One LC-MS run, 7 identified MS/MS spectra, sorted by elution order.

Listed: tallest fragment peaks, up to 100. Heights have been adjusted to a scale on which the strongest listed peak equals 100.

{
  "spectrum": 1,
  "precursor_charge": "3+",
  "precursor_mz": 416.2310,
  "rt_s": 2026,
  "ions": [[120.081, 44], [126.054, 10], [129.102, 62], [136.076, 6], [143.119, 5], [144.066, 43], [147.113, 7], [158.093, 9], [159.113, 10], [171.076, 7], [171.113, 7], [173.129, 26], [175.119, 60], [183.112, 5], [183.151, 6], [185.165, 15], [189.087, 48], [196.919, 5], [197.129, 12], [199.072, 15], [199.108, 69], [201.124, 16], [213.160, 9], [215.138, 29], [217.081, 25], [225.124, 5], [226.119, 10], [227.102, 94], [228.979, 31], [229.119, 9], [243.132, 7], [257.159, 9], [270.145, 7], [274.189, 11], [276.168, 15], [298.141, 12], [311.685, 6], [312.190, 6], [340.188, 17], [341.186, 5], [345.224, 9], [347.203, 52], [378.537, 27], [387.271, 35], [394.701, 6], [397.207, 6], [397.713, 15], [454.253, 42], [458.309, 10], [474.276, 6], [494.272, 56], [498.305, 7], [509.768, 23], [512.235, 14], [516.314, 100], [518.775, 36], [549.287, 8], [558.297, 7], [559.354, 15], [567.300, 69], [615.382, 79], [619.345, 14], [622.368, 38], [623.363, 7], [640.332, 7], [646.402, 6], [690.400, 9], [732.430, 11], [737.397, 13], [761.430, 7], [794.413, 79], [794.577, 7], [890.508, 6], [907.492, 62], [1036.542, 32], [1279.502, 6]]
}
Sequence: IPEIGDKFATR
How sure: almost certain, 99%
Formula: C56H91N15O17; Calculated mass: 1245.6717 Da; Bonds covered: 10 of 10; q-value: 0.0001
Fragment assignments:
120.081 → imm. F
158.093 → y1-NH3
175.119 → y1
183.151 → a2
276.168 → y2
311.685 → y5++
312.190 → a3
340.188 → b3
347.203 → y3
378.537 → y10+++
397.207 → internal PEIG
397.713 → y7++
454.253 → y8++
494.272 → y4
509.768 → y9-H2O++
512.235 → internal PEIGD
518.775 → y9++
558.297 → y10-H2O++
567.300 → y10++
622.368 → y5
640.332 → internal PEIGDK
737.397 → y6
794.413 → y7
907.492 → y8
1036.542 → y9

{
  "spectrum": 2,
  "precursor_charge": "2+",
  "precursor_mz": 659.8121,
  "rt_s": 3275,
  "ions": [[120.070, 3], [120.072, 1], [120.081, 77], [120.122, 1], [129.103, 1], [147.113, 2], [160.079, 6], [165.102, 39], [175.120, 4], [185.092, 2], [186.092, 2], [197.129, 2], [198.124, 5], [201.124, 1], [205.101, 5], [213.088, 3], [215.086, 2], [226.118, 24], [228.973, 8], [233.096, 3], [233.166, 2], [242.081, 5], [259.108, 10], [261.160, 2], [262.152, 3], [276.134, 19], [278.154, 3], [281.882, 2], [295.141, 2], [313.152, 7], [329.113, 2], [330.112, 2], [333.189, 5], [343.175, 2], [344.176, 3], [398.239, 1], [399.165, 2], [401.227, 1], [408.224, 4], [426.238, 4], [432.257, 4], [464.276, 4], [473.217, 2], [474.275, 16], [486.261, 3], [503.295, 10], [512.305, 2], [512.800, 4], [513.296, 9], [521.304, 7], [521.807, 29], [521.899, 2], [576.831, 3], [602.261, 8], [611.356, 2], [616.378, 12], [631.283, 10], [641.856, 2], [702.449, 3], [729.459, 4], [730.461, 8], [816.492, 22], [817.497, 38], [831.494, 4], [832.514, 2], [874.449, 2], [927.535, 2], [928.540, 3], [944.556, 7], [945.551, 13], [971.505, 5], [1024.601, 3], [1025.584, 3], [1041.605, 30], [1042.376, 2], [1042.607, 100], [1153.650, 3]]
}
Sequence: MTDPDWVPVMK
How sure: highly likely, 90%
Formula: C59H91N13O17S2; Calculated mass: 1317.6097 Da; Bonds covered: 6 of 10; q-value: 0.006
Fragment assignments:
129.103 → y1-H2O
147.113 → y1
205.101 → a2
215.086 → b2-H2O
233.096 → b2
278.154 → y2
330.112 → b3-H2O
474.275 → y4
486.261 → y8++
874.449 → y7
971.505 → y8

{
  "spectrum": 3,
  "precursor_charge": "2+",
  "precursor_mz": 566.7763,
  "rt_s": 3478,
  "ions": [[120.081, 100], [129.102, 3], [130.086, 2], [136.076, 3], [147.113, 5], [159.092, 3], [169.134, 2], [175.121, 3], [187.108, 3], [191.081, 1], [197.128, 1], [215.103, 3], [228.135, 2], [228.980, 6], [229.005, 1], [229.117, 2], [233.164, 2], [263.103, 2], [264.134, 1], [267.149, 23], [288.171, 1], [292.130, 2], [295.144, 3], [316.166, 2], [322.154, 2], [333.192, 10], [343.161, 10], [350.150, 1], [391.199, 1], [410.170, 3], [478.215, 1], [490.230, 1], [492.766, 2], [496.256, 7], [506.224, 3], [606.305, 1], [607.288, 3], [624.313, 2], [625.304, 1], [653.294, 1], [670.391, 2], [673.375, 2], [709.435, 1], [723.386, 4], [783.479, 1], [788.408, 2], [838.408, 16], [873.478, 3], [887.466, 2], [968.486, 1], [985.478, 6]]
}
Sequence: FFDVQYWK
How sure: almost certain, 99%
Formula: C58H73N11O13; Calculated mass: 1131.5389 Da; Bonds covered: 7 of 7; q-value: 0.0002
Fragment assignments:
120.081 → imm. F
129.102 → y1-H2O
130.086 → y1-NH3
136.076 → imm. Y
147.113 → y1
159.092 → imm. W
187.108 → internal DV-CO
215.103 → internal DV
228.135 → internal VQ
263.103 → internal FD
264.134 → internal QY-CO
267.149 → a2
292.130 → internal QY
295.144 → b2
316.166 → y2-NH3
322.154 → internal YW-CO
333.192 → y2
343.161 → internal DVQ
350.150 → internal YW
391.199 → internal VQY
410.170 → b3
490.230 → internal FDVQ
496.256 → y3
506.224 → internal DVQY
606.305 → y4-H2O
607.288 → y4-NH3
624.313 → y4
723.386 → y5
838.408 → y6
985.478 → y7

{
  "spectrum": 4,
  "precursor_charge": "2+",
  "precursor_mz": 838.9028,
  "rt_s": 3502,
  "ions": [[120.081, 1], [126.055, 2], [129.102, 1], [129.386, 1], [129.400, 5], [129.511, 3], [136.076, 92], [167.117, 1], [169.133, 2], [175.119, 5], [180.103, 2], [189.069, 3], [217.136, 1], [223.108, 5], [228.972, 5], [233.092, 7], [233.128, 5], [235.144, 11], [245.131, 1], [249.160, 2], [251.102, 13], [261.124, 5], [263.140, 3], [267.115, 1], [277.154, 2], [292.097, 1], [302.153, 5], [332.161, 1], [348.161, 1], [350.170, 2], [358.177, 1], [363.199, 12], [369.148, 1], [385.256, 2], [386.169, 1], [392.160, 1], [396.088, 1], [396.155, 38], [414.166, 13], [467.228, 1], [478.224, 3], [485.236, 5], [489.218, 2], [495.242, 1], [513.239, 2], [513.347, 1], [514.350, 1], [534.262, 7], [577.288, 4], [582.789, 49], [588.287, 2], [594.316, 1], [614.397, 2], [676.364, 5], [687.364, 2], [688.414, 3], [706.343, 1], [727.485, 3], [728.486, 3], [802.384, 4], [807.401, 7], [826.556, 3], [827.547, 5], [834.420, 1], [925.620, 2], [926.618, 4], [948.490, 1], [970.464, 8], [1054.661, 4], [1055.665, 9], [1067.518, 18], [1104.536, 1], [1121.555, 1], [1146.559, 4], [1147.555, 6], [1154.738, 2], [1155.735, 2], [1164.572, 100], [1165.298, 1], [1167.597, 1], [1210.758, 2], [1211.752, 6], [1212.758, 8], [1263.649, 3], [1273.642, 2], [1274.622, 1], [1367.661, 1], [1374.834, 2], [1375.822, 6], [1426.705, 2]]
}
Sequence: YSYVPPYMVVDTSR
How sure: almost certain, 99%
Formula: C77H113N17O23S; Calculated mass: 1675.7916 Da; Bonds covered: 11 of 13; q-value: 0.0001
Fragment assignments:
136.076 → imm. Y
175.119 → y1
223.108 → a2
233.092 → b2-H2O
233.128 → internal PY-CO
235.144 → internal YV-CO
251.102 → b2
261.124 → internal PY
263.140 → internal YV
332.161 → internal SYV-H2O
350.170 → internal SYV
358.177 → internal PPY
363.199 → y3
386.169 → a3
392.160 → internal PYM
396.155 → b3-H2O
414.166 → b3
478.224 → y4
485.236 → a4
489.218 → internal PPYM
513.239 → b4
534.262 → y9++
577.288 → y5
582.789 → y10++
588.287 → internal PPYMV
676.364 → y6
807.401 → y7
970.464 → y8
1067.518 → y9
1146.559 → y10-H2O
1147.555 → y10-NH3
1164.572 → y10
1263.649 → y11
1426.705 → y12
Probable second peptide in the scan: MGIYGVEVVITKPLR, charge 2, m/z 837.98; its peaks: b2 189.069, b3 302.153, y3 385.256, y4 513.347, y5 614.397, y6 727.485, y7 826.556, y8 925.620, b9 948.490, y9 1054.661, y11 1210.758

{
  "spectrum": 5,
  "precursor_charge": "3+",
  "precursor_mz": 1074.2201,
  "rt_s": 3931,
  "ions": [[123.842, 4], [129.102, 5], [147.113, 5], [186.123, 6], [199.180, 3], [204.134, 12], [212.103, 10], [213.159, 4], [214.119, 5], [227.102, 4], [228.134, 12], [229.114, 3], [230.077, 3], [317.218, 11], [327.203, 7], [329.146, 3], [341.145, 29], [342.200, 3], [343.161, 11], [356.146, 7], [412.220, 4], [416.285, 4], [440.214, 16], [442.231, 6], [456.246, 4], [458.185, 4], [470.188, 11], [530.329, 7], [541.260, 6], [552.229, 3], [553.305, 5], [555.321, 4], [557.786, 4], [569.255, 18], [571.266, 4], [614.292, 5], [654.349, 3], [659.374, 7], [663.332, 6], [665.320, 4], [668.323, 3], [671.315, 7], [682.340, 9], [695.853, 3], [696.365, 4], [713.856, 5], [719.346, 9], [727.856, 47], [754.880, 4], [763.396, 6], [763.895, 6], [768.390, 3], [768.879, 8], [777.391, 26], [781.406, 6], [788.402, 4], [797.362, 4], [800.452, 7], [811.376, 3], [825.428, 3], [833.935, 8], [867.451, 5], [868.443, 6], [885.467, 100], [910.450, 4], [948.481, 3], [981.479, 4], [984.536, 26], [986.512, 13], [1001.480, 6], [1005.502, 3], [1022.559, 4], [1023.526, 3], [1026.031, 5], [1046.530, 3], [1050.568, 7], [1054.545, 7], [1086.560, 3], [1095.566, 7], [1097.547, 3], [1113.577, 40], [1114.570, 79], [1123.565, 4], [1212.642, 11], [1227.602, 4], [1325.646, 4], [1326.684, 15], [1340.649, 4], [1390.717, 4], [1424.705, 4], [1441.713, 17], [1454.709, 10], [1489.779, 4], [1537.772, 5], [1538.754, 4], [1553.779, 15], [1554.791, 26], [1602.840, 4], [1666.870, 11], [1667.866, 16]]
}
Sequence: INVM[Oxidation]GLRGEQPNEVILDNVEVPEENVLGK
How sure: almost certain, 99%
Formula: C138H230N38O48S; Calculated mass: 3219.6445 Da; Bonds covered: 22 of 28; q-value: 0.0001
Fragment assignments:
129.102 → y1-H2O
147.113 → y1
186.123 → y2-H2O
204.134 → y2
212.103 → internal PN
213.159 → internal VI
214.119 → internal NV
227.102 → internal PE
228.134 → b2
230.077 → internal DN
317.218 → y3
327.203 → b3
329.146 → internal DNV
341.145 → internal PNE
342.200 → internal EVI
343.161 → internal NEV
356.146 → internal PEE
416.285 → y4
440.214 → internal PNEV
442.231 → internal LDNV
456.246 → internal NEVI
458.185 → internal DNVE
470.188 → internal PEEN
530.329 → y5
557.786 → b10++
569.255 → internal PEENV
659.374 → y6
663.332 → b12++
682.340 → internal PEENVL
719.346 → b13-NH3++
727.856 → b13++
768.390 → b14-H2O++
768.879 → b14-NH3++
777.391 → b14++
788.402 → y7
800.452 → b7
825.428 → b15-NH3++
833.935 → b15++
867.451 → y8-H2O
868.443 → y8-NH3
885.467 → y8
984.536 → y9
986.512 → b9
1050.568 → b10-CH4SO
1054.545 → b19++
1095.566 → y10-H2O
1097.547 → b10-NH3
1113.577 → y10
1114.570 → b10
1212.642 → y11
1325.646 → b12
1326.684 → y12
1424.705 → y13-NH3
1441.713 → y13
1454.709 → b13
1489.779 → b14-CH4SO
1537.772 → b28++
1553.779 → b14
1554.791 → y14
1666.870 → b15
1667.866 → y15

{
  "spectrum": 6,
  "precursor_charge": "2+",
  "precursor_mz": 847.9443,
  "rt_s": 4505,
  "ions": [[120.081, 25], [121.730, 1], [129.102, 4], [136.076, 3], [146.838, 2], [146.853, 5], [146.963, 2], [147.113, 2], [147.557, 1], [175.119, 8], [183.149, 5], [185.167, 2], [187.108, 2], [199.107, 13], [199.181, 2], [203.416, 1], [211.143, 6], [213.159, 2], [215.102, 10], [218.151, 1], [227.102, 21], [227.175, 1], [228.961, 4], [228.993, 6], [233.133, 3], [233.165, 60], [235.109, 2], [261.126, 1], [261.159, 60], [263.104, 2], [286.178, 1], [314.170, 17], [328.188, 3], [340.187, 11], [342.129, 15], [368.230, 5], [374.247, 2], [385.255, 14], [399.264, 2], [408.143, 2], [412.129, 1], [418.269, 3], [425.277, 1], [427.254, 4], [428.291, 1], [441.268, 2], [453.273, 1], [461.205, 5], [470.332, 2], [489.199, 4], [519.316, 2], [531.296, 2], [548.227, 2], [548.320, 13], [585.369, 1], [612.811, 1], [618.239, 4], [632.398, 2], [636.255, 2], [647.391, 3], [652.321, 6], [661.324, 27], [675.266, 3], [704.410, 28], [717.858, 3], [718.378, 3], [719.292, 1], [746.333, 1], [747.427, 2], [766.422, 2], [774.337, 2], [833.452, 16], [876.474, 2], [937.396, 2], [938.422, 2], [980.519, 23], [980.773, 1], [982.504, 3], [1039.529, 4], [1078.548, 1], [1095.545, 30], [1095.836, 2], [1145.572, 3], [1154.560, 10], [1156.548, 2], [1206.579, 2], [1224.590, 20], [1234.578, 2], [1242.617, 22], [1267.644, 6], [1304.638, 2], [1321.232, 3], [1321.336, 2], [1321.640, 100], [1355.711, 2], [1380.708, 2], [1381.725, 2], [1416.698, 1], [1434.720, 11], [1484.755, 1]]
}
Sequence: LFLPEDFEGVYPLR
How sure: almost certain, 99%
Formula: C82H119N17O22; Calculated mass: 1693.8716 Da; Bonds covered: 11 of 13; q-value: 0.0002
Fragment assignments:
120.081 → imm. F
136.076 → imm. Y
175.119 → y1
183.149 → internal LP-CO
199.107 → internal PE-CO
211.143 → internal LP
227.102 → internal PE
233.165 → a2
235.109 → internal DF-CO
261.159 → b2
263.104 → internal DF
340.187 → internal LPE
342.129 → internal PED
368.230 → y3-NH3
374.247 → b3
385.255 → y3
489.199 → internal PEDF
531.296 → y4-NH3
548.320 → y4
618.239 → internal PEDFE
647.391 → y5
652.321 → y11-H2O++
661.324 → y11++
675.266 → internal PEDFEG
704.410 → y6
833.452 → y7
980.519 → y8
1095.545 → y9
1206.579 → y10-H2O
1224.590 → y10
1321.640 → y11
1434.720 → y12
Probable second peptide in the scan: VDVLIDYEDLTSLAK, charge 2, m/z 847.45; its peaks: y1 147.113, b2 215.102, y2 218.151, b3 314.170, y4 418.269, b4 427.254, y5 519.316, y6 632.398, y7 747.427, y9 1039.529, y10 1154.560, y11 1267.644

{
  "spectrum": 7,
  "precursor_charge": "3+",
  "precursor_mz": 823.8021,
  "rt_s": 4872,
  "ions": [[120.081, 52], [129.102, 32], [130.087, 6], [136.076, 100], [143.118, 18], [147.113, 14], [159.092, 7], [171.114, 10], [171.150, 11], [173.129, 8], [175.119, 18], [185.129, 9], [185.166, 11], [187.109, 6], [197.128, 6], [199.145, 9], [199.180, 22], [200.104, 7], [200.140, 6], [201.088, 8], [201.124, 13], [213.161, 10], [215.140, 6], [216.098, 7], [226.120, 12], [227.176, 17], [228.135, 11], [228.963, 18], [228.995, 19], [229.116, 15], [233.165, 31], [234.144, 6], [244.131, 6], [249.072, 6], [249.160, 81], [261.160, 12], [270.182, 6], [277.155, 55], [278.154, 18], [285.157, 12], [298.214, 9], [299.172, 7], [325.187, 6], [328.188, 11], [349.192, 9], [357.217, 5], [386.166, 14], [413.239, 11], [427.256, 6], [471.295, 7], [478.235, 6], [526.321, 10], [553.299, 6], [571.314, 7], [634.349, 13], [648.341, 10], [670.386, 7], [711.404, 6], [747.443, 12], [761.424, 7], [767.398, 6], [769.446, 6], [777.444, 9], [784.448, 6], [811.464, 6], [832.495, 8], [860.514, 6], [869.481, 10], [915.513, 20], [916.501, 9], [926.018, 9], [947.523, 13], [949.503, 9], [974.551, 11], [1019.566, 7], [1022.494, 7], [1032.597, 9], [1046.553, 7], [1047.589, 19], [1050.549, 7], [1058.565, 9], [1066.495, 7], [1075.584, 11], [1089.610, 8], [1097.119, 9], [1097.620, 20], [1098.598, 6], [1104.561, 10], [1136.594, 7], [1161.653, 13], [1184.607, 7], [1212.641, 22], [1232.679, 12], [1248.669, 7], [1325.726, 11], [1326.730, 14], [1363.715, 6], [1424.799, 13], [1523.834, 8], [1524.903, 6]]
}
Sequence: YLVGSVLDVVVLHQSVIGLEAMK
How sure: highly likely, 90%
Formula: C113H189N27O32S; Calculated mass: 2468.3713 Da; Bonds covered: 16 of 22; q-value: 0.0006
Fragment assignments:
129.102 → y1-H2O
130.087 → y1-NH3
136.076 → imm. Y
147.113 → y1
226.120 → internal VGS-H2O
244.131 → internal VGS
249.160 → a2
270.182 → internal LVG
277.155 → b2
278.154 → y2
298.214 → internal VVV
328.188 → internal VLD
349.192 → y3
413.239 → internal DVVV
427.256 → internal VLDV
478.235 → y4
648.341 → y6
761.424 → y7
769.446 → y22+++
869.481 → y16++
926.018 → y17++
947.523 → y9
1047.589 → y20++
1058.565 → y10-NH3
1075.584 → y10
1097.119 → y21++
1097.620 → y21++ M+1
1212.641 → y11
1325.726 → y12
1326.730 → y12 M+1
1424.799 → y13

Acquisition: Experimental condition: organism: Metallosphaera javensis; material: whole cells; treatment: none (host monoculture). Peptides were generated by digestion with trypsin. Measured on Orbitrap Exploris 480 (HCD).